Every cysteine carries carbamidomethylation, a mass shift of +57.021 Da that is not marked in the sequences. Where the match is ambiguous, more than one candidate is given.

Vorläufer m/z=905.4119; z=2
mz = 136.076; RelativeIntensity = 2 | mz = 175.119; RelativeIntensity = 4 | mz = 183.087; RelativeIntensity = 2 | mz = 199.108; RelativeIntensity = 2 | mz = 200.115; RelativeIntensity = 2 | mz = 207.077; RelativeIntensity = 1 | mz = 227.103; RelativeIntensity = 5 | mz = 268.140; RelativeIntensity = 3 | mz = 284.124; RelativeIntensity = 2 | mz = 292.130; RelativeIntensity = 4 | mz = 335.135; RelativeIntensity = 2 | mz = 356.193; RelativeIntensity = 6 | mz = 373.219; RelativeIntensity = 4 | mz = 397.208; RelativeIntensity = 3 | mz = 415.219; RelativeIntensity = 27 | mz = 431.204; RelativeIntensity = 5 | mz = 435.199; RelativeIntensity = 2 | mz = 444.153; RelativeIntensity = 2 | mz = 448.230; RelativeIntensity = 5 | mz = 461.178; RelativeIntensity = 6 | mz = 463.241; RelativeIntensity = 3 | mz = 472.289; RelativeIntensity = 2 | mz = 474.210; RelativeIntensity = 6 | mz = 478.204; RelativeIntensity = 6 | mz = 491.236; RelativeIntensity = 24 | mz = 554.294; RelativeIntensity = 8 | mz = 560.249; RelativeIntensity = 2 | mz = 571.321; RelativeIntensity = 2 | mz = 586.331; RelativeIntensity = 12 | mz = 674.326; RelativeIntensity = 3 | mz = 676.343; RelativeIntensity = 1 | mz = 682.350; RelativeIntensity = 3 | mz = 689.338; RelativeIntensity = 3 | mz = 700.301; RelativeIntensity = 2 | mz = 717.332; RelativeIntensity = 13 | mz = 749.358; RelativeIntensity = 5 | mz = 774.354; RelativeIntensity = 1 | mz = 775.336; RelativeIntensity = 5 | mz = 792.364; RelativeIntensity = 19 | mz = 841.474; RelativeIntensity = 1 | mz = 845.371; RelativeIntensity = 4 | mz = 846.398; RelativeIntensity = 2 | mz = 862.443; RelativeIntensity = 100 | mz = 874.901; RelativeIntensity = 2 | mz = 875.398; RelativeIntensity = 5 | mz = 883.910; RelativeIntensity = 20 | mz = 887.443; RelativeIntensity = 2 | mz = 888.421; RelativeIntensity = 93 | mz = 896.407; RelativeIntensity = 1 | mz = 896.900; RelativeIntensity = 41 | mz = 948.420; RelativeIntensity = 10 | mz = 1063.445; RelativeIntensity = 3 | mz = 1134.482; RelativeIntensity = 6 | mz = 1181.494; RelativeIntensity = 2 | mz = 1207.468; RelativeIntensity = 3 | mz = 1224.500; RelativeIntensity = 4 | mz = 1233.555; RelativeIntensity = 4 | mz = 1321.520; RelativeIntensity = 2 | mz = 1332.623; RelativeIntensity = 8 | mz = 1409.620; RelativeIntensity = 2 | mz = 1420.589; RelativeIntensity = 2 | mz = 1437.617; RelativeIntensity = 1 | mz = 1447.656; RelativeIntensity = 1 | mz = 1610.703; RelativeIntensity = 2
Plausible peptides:
- (carb)-RYDVVADCSDNVPTR (almost certain)
Modified residues: carbamylation on the N-terminus
Source protein: Adenylyltransferase and sulfurtransferase MOCS3 (MOCS3, O95396)
Residues the ladder does not order: C8-D10, P13-T14
Marked peaks:
mz = 136.076; RelativeIntensity = 2; annotation = imm. Y | mz = 175.119; RelativeIntensity = 4; annotation = y_1 | mz = 183.087; RelativeIntensity = 2; annotation = unassigned | mz = 199.108; RelativeIntensity = 2; annotation = unassigned | mz = 200.115; RelativeIntensity = 2; annotation = b_1 | mz = 207.077; RelativeIntensity = 1; annotation = unassigned | mz = 227.103; RelativeIntensity = 5; annotation = unassigned | mz = 268.140; RelativeIntensity = 3; annotation = unassigned | mz = 284.124; RelativeIntensity = 2; annotation = unassigned | mz = 292.130; RelativeIntensity = 4; annotation = unassigned | mz = 335.135; RelativeIntensity = 2; annotation = unassigned | mz = 356.193; RelativeIntensity = 6; annotation = y_3-17 | mz = 373.219; RelativeIntensity = 4; annotation = y_3 | mz = 397.208; RelativeIntensity = 3; annotation = unassigned | mz = 415.219; RelativeIntensity = 27; annotation = unassigned | mz = 431.204; RelativeIntensity = 5; annotation = unassigned | mz = 435.199; RelativeIntensity = 2; annotation = unassigned | mz = 444.153; RelativeIntensity = 2; annotation = unassigned | mz = 448.230; RelativeIntensity = 5; annotation = unassigned | mz = 461.178; RelativeIntensity = 6; annotation = b_3-17 | mz = 463.241; RelativeIntensity = 3; annotation = unassigned | mz = 472.289; RelativeIntensity = 2; annotation = y_4 | mz = 474.210; RelativeIntensity = 6; annotation = unassigned | mz = 478.204; RelativeIntensity = 6; annotation = b_3 | mz = 491.236; RelativeIntensity = 24; annotation = unassigned | mz = 554.294; RelativeIntensity = 8; annotation = unassigned | mz = 560.249; RelativeIntensity = 2; annotation = b_4-17 | mz = 571.321; RelativeIntensity = 2; annotation = unassigned | mz = 586.331; RelativeIntensity = 12; annotation = y_5 | mz = 674.326; RelativeIntensity = 3; annotation = unassigned | mz = 676.343; RelativeIntensity = 1; annotation = b_5 | mz = 682.350; RelativeIntensity = 3; annotation = unassigned | mz = 689.338; RelativeIntensity = 3; annotation = unassigned | mz = 700.301; RelativeIntensity = 2; annotation = unassigned | mz = 717.332; RelativeIntensity = 13; annotation = unassigned | mz = 749.358; RelativeIntensity = 5; annotation = unassigned | mz = 774.354; RelativeIntensity = 1; annotation = unassigned | mz = 775.336; RelativeIntensity = 5; annotation = unassigned | mz = 792.364; RelativeIntensity = 19; annotation = unassigned | mz = 841.474; RelativeIntensity = 1; annotation = unassigned | mz = 845.371; RelativeIntensity = 4; annotation = unassigned | mz = 846.398; RelativeIntensity = 2; annotation = unassigned | mz = 862.443; RelativeIntensity = 100; annotation = unassigned | mz = 874.901; RelativeIntensity = 2; annotation = unassigned | mz = 875.398; RelativeIntensity = 5; annotation = unassigned | mz = 883.910; RelativeIntensity = 20; annotation = unassigned | mz = 887.443; RelativeIntensity = 2; annotation = unassigned | mz = 888.421; RelativeIntensity = 93; annotation = unassigned | mz = 896.407; RelativeIntensity = 1; annotation = p-18(2+) | mz = 896.900; RelativeIntensity = 41; annotation = p-17(2+) | mz = 948.420; RelativeIntensity = 10; annotation = y_8 | mz = 1063.445; RelativeIntensity = 3; annotation = y_9 | mz = 1134.482; RelativeIntensity = 6; annotation = y_10 | mz = 1181.494; RelativeIntensity = 2; annotation = unassigned | mz = 1207.468; RelativeIntensity = 3; annotation = b_10-17 | mz = 1224.500; RelativeIntensity = 4; annotation = b_10 | mz = 1233.555; RelativeIntensity = 4; annotation = y_11 | mz = 1321.520; RelativeIntensity = 2; annotation = b_11-17 | mz = 1332.623; RelativeIntensity = 8; annotation = y_12 | mz = 1409.620; RelativeIntensity = 2; annotation = a_12 | mz = 1420.589; RelativeIntensity = 2; annotation = b_12-17 | mz = 1437.617; RelativeIntensity = 1; annotation = b_12 | mz = 1447.656; RelativeIntensity = 1; annotation = y_13 | mz = 1610.703; RelativeIntensity = 2; annotation = y_14

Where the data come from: The origin of the sample is Homo sapiens. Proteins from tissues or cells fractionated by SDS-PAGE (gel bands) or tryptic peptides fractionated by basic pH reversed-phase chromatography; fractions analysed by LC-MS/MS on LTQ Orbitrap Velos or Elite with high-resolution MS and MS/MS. The sample: clinical group: histologically normal; time: adult; material: CD4+ T cells; extract: basic reversed-phase peptide fractionation; method: basic reversed-phase fractionation, LTQ Orbitrap Elite; fraction: 11. Proteins were subjected to digestion with trypsin. Peptide fragmentation: HCD.